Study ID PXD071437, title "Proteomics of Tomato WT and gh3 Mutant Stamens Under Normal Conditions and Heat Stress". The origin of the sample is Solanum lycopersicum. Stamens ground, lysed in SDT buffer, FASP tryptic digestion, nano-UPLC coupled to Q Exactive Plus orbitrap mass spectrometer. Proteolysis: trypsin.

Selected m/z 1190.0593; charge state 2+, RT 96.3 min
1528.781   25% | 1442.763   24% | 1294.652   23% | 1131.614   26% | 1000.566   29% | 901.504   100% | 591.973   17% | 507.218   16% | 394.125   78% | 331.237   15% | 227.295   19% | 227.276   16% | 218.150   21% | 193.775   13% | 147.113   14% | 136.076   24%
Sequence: YDDLSEQSFYMVGGIDEVIAK, confident
Elemental formula: C106H159N23O37S | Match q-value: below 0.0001 | Protein match: ATP synthase subunit beta (A0A3Q7FVP3) | Residues: 544-564 | Taxon: Solanum lycopersicum | Order not fixed by the main ion series: Y1-D3, S5-Q7, S8-F9, G13-V18
Assigned peaks:
- 147.113: y1+
- 218.150: y2+
- 331.237: y3+
- 901.504: y9+
- 1000.566: y10+
- 1131.614: y11+
- 1294.652: y12+
- 1528.781: y14+
- 394.125: b3+
- 507.218: b4+
- 136.076: imm. Y